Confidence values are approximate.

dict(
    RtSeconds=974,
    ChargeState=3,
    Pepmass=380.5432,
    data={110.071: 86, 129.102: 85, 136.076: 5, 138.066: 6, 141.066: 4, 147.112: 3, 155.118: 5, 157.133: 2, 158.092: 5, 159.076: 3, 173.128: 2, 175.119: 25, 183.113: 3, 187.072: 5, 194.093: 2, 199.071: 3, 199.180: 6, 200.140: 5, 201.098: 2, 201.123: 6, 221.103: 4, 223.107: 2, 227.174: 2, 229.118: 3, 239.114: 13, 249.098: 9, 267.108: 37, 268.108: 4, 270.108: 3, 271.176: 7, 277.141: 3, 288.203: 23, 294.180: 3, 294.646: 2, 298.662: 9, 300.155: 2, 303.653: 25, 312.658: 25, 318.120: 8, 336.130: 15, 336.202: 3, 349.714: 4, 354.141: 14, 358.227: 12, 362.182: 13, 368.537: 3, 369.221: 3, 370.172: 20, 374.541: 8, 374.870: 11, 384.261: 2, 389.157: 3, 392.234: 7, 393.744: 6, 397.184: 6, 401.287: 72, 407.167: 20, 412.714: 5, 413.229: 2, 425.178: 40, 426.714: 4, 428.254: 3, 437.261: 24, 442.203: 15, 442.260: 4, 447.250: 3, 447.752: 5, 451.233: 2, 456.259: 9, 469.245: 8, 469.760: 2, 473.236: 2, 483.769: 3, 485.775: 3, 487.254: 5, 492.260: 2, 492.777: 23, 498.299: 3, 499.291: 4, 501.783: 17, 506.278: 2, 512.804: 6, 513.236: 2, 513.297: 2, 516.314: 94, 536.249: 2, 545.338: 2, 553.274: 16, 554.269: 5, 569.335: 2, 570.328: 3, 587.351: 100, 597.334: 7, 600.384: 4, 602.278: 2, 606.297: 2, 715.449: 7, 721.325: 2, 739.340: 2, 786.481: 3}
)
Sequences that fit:
  HESAKADLLR 99%
PTMs: none | Monoisotopic mass: 1138.6095 Da | Backbone bonds with an ion: 9 of 9 | Measured neutral mass: 1138.608 Da | Order not fixed by the main ion series: none
Labelled peaks:
* 110.071 = Imm-H
* 141.066 = int SA-H2O
* 158.092 = y1-NH3
* 159.076 = int SA
* 175.119 = y1
* 187.072 = int AD
* 199.180 = int LL-CO
* 200.140 = int AK
* 201.123 = int DL-CO
* 227.174 = int LL
* 229.118 = int DL
* 239.114 = a2
* 249.098 = b2-H2O
* 267.108 = b2
* 271.176 = y2-NH3
* 277.141 = b5^2+
* 288.203 = y2
* 294.180 = y5^2+
* 300.155 = int ADL
* 303.653 = b6-H2O^2+
* 312.658 = b6^2+
* 336.130 = b3-H2O
* 349.714 = y6-NH3^2+
* 354.141 = b3
* 358.227 = y6^2+
* 370.172 = b7^2+
* 374.541 = precursor-H2O^3+
* 374.870 = precursor-NH3^3+
* 384.261 = y3-NH3
* 393.744 = y7^2+
* 397.184 = a4
* 401.287 = y3
* 407.167 = b4-H2O
* 425.178 = b4
* 426.714 = b8^2+
* 428.254 = y8-H2O^2+
* 437.261 = y8^2+
* 492.777 = y9-H2O^2+
* 498.299 = y4-H2O
* 499.291 = y4-NH3
* 501.783 = y9^2+
* 516.314 = y4
* 536.249 = b5-NH3
* 553.274 = b5
* 569.335 = y5-H2O
* 570.328 = y5-NH3
* 587.351 = y5
* 606.297 = b6-H2O
* 715.449 = y6
* 721.325 = b7-H2O
* 739.340 = b7
* 786.481 = y7

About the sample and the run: Experimental condition: run type: standard. For these spectra the fragmentation method was HCD. Origin: chemical peptide synthesis.